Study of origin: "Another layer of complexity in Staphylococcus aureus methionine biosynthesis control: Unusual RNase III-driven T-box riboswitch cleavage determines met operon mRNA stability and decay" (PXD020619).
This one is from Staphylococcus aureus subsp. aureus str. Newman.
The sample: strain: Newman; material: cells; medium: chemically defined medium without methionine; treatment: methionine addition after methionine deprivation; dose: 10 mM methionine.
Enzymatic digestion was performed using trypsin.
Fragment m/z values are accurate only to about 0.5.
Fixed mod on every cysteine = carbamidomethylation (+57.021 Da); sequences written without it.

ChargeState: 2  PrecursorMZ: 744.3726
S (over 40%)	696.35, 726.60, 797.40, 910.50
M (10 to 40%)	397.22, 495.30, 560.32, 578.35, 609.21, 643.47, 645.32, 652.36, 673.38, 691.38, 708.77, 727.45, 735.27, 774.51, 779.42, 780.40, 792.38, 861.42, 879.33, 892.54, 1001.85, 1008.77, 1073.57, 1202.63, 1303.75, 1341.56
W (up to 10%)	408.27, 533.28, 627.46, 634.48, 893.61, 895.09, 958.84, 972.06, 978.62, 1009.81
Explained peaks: y3 +NFK 408.27, y4 +S 495.30, y5 +N 609.21, y6 +S 696.35, y7 +T 797.40, y8 +L 910.50, y9 +Y 1073.57, y10 +E 1202.63, y11 +T 1303.75, y11 2+ 652.36, y12 2+ +L 708.77, b5 578.35, b6 +L 691.38, b7 +T 792.38, b8 +S 879.33, b12 1341.56, y7-H2O 779.42, y7-NH3 780.40, y8-H2O 892.54, y11-H2O 2+ 643.47, b4-H2O 397.22, b5-H2O 560.32, b6-H2O 673.38, b7-H2O 774.51, b8-H2O 861.42, precursor-H2O 2+ 735.27, y8-H2O M+1 893.61
First choice: ALTEYLTSNSNFK - 0.99
Molecular formula: C66H102N16O23
Precursor mass error: +0.2 ppm
Intensity explained: 76%
Bond coverage: 11 of 12
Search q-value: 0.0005
Stretches of unproven order: N11-F12